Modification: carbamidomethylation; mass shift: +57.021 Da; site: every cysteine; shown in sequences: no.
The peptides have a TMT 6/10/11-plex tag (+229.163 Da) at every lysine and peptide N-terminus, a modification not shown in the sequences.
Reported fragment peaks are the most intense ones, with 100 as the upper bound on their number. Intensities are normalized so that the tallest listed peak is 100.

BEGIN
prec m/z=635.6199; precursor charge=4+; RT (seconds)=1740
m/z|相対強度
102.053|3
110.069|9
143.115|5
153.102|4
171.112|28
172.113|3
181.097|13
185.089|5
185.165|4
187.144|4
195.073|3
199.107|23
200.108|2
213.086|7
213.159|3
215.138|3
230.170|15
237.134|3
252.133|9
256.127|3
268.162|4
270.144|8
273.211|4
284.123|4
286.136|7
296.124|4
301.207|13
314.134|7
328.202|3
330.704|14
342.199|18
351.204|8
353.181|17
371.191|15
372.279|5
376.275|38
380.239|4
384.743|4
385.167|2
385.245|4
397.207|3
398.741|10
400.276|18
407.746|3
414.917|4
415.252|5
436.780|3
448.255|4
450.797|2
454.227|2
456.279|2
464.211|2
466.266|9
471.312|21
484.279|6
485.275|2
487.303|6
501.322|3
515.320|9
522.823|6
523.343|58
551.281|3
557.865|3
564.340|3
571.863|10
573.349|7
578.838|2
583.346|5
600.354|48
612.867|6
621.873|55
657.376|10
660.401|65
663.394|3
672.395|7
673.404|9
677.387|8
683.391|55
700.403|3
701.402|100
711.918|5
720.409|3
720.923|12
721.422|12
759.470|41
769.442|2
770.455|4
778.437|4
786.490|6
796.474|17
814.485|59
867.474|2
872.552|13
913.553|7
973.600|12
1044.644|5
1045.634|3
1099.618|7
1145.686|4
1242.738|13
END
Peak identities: 376.28 = y1 +K, 523.34 = y2 +F, 660.40 = y3 +H, 330.70 = y3++, 759.47 = y4 +V, 380.24 = y4++, 872.55 = y5 +I, 436.78 = y5++, 973.60 = y6 +T, 487.30 = y6++, 1044.64 = y7 +A, 522.82 = y7++, 1145.69 = y8 +T, 573.35 = y8++, 1242.74 = y9 +P, 621.87 = y9++, 414.92 = y9+++, 672.40 = y10++ +T, 720.92 = y11++ +P, 778.44 = y12++ +D, 301.21 = b1 +A, 400.28 = b2 +V, 471.31 = b3 +A, 600.35 = b4 +E, 701.40 = b5 +T, 814.49 = b6 +L, 913.55 = b7 +V, 1099.62 = b9 +AD, 564.34 = y8-H2O++, 612.87 = y9-H2O++, 663.39 = y10-H2O++, 711.92 = y11-H2O++, 683.39 = b5-H2O, 796.47 = b6-H2O, 273.21 = a1, 372.28 = a2, 673.40 = a5, 786.49 = a6, 171.11 = int VA, 181.10 = int PT-H2O, 185.17 = int LV-CO, 187.14 = int TL-CO, 199.11 = int PT, 213.09 = int DP, 213.16 = int LV, 215.14 = int TL, 237.13 = int VH, 252.13 = int PTA-H2O, 270.14 = int PTA, 284.12 = int ADP, 296.12 = int DPT-H2O, 314.13 = int DPT, 371.19 = int TPTA, 385.25 = int TLVA, 397.21 = int PTPT, 484.28 = int PTATI, 583.35 = int PTATIV, 102.05 = immonium E, 110.07 = immonium H, 230.17 = cleaved tag, 415.25 = y9+++ isotope, 721.42 = y11++ isotope
First choice: AVAETLVADPTPTATIVHFK
Confidence in the match: 0.99
Chemical formula: C111[13C]8H193N25[15N]2O33 | Calculated mass: 2538.4463 Da | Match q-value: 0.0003 | Observed mass: 2538.450 Da | Order not fixed by the main ion series: none

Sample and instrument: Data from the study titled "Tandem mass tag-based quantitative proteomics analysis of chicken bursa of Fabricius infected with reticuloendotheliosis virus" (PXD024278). This one is from Gallus gallus. The protease used was trypsin. Instrument: Q Exactive Plus, HCD.